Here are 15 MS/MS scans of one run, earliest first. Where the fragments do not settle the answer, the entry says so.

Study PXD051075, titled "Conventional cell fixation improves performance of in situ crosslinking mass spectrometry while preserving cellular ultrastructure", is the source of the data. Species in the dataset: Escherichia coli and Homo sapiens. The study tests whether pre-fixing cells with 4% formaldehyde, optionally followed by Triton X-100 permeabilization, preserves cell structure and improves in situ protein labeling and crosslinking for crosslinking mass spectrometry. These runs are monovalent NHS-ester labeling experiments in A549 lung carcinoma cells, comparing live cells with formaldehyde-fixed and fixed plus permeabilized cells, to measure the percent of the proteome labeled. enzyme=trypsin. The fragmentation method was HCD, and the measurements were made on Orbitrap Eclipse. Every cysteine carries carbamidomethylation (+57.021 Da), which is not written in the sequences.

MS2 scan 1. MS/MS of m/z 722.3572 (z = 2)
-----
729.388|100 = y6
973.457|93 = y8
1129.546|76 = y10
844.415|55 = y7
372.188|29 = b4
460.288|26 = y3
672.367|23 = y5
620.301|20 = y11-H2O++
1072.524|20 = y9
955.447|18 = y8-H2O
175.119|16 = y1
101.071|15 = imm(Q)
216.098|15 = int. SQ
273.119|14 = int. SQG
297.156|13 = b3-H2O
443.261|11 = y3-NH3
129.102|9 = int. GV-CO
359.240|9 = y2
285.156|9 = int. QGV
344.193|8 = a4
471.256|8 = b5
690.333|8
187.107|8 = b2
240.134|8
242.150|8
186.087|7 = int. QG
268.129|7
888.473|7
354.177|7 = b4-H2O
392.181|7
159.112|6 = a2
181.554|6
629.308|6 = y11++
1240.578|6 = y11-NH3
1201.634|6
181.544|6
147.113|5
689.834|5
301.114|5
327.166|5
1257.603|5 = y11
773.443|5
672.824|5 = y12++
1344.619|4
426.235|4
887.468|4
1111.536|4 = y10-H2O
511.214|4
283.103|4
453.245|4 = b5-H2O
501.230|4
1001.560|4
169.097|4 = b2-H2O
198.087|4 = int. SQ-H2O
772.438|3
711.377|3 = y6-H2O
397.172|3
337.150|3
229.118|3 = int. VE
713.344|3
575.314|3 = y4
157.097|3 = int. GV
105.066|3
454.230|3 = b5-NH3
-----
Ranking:
1. VSQGVEDGPDTK[Propionyl]R (confidence 0.90)

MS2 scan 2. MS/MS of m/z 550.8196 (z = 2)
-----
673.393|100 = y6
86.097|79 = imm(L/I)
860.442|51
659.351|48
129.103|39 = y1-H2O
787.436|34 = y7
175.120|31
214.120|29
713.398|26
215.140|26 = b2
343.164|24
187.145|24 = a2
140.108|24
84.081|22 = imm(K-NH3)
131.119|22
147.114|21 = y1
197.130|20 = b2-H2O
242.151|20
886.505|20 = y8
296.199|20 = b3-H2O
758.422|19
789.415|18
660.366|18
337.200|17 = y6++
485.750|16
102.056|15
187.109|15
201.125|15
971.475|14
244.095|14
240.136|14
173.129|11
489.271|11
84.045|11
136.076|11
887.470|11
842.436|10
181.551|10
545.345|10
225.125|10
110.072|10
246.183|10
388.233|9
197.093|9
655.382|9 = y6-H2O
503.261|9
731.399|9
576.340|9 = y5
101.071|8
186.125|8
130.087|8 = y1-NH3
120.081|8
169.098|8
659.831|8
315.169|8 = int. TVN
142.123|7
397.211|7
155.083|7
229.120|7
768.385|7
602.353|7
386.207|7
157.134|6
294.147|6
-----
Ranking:
1. LTVNPGTK[Propionyl]SK (confidence 0.90)

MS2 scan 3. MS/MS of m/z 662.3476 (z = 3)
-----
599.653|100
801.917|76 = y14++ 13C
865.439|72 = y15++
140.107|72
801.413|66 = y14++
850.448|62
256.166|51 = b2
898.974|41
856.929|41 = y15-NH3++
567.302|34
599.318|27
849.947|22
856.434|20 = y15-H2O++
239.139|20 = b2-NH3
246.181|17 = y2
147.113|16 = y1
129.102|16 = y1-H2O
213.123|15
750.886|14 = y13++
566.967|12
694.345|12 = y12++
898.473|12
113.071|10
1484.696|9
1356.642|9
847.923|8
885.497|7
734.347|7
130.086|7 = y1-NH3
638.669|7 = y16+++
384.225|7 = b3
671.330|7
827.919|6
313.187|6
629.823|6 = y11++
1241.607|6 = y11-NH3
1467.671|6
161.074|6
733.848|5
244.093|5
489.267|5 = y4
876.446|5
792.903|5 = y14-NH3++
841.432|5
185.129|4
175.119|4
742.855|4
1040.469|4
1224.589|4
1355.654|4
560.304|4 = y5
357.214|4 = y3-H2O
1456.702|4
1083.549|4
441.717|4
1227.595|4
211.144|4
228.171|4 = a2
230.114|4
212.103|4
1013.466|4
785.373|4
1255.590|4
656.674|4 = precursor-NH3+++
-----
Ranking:
1. AK[Propionyl]QTLENERGELANEVK (confidence 0.90)

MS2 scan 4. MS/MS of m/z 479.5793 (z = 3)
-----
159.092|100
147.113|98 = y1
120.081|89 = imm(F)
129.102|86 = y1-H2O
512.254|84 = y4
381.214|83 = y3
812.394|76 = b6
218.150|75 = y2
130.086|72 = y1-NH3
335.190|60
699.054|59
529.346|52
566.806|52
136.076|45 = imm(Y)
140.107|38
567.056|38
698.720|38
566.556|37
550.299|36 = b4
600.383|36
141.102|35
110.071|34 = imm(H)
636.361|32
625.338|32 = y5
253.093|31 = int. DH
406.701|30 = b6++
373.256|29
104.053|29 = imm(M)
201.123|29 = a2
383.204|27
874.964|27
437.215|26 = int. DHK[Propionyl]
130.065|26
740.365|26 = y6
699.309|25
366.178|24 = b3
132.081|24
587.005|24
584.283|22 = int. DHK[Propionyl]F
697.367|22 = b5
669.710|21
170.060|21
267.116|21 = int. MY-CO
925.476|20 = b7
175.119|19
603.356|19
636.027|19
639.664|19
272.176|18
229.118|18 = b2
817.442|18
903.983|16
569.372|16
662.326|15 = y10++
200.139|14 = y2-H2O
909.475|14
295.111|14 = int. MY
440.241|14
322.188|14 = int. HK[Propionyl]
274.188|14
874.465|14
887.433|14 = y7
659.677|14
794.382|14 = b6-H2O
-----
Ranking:
1. LDHK[Propionyl]FDLMYAK (confidence 0.90)

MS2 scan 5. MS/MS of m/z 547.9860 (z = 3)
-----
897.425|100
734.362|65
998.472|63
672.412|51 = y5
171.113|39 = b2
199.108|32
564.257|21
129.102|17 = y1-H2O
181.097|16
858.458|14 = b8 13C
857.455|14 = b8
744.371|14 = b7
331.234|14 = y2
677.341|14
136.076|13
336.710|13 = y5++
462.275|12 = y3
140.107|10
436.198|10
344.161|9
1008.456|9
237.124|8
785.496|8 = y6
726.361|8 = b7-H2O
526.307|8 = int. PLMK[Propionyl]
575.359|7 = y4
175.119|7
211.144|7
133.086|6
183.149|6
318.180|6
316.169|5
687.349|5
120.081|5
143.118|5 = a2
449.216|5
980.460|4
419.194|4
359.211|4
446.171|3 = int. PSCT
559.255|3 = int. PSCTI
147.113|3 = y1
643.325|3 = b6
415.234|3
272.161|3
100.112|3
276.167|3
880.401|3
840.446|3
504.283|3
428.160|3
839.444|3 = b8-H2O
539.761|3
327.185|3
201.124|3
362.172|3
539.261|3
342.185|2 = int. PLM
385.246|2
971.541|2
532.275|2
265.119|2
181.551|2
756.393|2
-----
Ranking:
1. GLKPSCTIIPLMK[Propionyl]K (confidence 0.90)

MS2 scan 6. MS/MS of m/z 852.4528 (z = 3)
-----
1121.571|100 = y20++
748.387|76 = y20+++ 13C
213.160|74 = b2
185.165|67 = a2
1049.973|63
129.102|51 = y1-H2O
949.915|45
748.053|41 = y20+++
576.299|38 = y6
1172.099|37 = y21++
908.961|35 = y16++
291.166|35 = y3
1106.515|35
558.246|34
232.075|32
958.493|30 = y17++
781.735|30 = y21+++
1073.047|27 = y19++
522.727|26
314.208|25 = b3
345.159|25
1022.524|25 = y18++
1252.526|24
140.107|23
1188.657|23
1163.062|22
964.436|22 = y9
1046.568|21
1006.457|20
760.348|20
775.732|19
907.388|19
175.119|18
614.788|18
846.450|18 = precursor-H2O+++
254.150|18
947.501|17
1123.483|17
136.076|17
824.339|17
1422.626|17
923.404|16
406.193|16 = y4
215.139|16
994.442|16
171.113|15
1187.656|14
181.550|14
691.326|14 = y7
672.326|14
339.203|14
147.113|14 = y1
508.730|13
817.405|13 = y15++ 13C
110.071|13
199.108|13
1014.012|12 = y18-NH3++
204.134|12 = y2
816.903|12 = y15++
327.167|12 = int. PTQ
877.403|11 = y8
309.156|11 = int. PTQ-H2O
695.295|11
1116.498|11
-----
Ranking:
1. VLTPTQVK[Propionyl]NRPTSISWDGLDSGK (confidence 0.90)

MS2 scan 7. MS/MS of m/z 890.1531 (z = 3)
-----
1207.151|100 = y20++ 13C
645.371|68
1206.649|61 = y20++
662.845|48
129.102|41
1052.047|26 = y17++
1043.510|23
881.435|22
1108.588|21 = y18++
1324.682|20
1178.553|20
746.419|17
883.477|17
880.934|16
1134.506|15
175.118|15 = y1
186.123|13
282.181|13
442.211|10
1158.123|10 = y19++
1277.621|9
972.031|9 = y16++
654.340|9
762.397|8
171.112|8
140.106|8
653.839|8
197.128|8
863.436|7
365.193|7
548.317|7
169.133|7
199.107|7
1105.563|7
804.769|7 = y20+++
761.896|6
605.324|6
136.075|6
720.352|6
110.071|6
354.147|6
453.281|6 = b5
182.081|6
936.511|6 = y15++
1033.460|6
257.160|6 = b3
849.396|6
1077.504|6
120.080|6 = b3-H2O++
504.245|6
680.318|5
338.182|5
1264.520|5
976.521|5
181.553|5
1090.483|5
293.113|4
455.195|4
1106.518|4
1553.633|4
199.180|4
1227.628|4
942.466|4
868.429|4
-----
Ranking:
1. AGKPVICATQMLESMIK[Propionyl]KPRPTR (confidence 0.20)
2. AGKPVICATQMLESMIKK[Propionyl]PRPTR (confidence 0.20)
Localization is not certain.

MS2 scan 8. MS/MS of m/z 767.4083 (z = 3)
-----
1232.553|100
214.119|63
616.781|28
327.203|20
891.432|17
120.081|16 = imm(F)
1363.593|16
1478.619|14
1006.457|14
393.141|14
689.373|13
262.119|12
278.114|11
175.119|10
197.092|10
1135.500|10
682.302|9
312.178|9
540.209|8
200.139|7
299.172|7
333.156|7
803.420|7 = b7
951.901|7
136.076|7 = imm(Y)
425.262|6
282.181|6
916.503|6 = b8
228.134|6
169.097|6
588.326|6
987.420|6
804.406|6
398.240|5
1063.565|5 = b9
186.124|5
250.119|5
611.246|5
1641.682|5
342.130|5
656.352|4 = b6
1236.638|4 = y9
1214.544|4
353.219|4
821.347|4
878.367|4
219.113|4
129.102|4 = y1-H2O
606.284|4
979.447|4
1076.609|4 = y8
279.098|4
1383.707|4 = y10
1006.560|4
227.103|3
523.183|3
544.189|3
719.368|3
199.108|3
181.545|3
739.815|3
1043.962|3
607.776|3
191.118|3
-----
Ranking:
1. RPPSAFFLFCSEYRPK[Propionyl]IK picked at isotope +1 (confidence 0.40)

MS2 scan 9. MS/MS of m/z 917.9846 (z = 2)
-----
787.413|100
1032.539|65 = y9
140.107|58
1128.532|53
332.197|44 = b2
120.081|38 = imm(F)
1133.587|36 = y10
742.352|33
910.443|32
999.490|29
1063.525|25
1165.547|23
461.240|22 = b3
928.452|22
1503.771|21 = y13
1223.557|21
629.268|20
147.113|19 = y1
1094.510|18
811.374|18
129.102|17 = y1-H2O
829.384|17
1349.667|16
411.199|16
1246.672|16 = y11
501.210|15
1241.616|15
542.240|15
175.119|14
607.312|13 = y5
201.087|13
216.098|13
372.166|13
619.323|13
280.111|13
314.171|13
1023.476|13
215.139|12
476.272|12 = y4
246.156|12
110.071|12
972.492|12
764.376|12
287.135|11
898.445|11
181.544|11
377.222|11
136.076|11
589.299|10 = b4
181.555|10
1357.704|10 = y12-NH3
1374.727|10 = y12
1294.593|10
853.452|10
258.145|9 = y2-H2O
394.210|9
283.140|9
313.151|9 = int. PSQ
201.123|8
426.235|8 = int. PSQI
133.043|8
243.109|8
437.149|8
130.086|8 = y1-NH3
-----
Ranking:
1. FK[Propionyl]EQLTPSQIMSLEK (confidence 0.90)

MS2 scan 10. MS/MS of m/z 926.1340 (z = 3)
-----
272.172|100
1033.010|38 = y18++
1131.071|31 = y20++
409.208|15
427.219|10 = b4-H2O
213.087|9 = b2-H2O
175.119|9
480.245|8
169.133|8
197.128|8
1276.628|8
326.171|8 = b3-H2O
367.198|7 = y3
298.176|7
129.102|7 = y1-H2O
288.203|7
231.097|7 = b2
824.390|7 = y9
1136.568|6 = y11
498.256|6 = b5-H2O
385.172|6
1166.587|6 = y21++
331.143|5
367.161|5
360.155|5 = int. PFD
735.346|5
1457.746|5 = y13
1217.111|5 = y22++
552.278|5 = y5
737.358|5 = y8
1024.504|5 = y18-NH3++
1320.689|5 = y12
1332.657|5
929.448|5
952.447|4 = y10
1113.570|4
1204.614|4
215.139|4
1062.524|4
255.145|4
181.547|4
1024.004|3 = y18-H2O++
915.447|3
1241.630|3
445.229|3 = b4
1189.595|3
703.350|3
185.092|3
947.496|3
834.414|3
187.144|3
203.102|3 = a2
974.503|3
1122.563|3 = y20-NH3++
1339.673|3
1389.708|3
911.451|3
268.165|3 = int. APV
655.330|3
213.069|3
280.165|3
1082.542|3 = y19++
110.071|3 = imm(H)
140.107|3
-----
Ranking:
1. ETITAPVPFDFTHK[Propionyl]K[Propionyl]QSGGAGQYGK (confidence 0.90)

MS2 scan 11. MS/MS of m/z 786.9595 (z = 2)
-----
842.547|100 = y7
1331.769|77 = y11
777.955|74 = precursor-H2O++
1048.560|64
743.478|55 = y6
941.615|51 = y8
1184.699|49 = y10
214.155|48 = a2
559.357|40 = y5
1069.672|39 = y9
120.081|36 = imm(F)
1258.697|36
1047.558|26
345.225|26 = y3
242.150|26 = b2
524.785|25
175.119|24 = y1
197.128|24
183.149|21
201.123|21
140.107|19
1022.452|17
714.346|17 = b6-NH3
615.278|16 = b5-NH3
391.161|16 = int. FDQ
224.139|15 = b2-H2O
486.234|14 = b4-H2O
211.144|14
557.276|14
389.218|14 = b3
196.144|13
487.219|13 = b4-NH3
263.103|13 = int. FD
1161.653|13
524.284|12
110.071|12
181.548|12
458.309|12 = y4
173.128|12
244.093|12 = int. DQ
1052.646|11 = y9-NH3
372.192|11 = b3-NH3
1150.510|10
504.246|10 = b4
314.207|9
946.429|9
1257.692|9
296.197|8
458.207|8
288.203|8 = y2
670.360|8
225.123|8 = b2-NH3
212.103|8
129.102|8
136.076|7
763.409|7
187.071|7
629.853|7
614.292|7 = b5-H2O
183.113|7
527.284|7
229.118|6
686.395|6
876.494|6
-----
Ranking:
1. QLFDQVVK[Propionyl]TIGLR (confidence 0.90)

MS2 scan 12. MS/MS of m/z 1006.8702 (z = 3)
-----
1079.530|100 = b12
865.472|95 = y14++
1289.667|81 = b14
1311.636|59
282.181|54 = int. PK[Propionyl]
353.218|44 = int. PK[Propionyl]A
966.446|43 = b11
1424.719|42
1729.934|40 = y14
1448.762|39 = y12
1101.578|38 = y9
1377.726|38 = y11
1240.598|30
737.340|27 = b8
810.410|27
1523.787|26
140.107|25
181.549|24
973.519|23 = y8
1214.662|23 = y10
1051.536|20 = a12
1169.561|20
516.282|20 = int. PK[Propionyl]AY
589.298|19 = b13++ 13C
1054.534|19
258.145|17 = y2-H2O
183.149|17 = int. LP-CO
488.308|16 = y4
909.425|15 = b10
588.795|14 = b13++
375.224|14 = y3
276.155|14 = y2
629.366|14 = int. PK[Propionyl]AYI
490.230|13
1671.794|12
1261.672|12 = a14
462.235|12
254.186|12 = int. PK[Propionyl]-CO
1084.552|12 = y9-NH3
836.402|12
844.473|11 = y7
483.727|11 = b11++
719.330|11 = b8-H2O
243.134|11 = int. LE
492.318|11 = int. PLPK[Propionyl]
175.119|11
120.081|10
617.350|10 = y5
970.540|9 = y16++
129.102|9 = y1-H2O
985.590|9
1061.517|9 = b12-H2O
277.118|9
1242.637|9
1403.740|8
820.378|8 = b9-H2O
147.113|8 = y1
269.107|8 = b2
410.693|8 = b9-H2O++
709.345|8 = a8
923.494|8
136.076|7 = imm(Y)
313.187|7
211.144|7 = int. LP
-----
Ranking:
1. MHGGGPTVTAGLPLPK[Propionyl]AYIQENLELVEK (confidence 0.90)

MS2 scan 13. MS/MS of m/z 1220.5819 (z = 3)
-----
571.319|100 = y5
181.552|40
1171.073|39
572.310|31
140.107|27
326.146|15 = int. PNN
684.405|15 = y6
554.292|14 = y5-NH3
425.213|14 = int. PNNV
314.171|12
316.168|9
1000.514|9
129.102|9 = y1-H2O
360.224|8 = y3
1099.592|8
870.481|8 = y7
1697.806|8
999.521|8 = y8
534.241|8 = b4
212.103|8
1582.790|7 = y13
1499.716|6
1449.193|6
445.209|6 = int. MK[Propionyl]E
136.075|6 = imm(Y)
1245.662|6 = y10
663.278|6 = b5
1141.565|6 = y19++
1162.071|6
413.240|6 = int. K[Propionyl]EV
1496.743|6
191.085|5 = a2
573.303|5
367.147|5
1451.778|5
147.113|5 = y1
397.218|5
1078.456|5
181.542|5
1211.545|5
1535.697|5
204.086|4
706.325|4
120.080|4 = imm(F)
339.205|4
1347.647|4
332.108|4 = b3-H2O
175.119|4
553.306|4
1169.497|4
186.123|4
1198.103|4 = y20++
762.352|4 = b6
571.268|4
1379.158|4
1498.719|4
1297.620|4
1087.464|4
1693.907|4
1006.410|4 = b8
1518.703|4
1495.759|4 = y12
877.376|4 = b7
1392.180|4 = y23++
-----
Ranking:
1. MSMK[Propionyl]EVDEQMLSVQSK[Propionyl]NSSYFVEWIPNNVK (confidence 0.90)

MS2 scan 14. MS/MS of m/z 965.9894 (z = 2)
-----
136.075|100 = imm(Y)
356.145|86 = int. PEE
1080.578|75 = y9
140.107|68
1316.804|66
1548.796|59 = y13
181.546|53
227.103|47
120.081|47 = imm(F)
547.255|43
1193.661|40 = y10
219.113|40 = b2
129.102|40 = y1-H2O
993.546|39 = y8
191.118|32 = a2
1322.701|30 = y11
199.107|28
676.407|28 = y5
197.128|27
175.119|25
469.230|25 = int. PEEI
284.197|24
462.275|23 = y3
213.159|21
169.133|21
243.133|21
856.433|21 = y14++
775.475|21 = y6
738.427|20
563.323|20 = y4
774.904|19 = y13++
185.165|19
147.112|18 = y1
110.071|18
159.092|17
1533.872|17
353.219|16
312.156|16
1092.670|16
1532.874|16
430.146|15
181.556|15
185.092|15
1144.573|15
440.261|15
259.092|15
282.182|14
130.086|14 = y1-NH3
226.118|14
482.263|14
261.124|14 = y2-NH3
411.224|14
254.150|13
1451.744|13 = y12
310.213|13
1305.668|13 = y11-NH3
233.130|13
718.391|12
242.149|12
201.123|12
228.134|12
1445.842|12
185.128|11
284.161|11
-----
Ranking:
1. AFYPEEISSMVLTK[Propionyl]MK picked at isotope +1 (confidence 0.90)

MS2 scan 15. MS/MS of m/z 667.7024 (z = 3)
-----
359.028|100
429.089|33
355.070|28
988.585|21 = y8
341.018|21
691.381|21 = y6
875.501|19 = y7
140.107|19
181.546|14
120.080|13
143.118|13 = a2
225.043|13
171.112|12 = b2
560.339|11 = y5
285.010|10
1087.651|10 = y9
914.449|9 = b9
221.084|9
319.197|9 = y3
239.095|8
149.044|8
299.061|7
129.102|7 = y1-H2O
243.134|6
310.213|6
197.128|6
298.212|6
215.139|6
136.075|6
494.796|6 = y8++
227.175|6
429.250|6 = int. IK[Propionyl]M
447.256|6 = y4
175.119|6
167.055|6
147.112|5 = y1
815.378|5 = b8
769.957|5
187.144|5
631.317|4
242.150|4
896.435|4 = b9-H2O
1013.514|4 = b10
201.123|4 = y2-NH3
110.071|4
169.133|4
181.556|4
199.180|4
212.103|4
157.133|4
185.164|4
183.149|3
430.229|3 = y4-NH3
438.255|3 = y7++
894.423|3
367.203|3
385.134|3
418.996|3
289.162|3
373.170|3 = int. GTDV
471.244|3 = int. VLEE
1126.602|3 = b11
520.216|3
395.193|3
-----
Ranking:
1. AVLEEGTDVVIK[Propionyl]MLQTAK (confidence 0.90)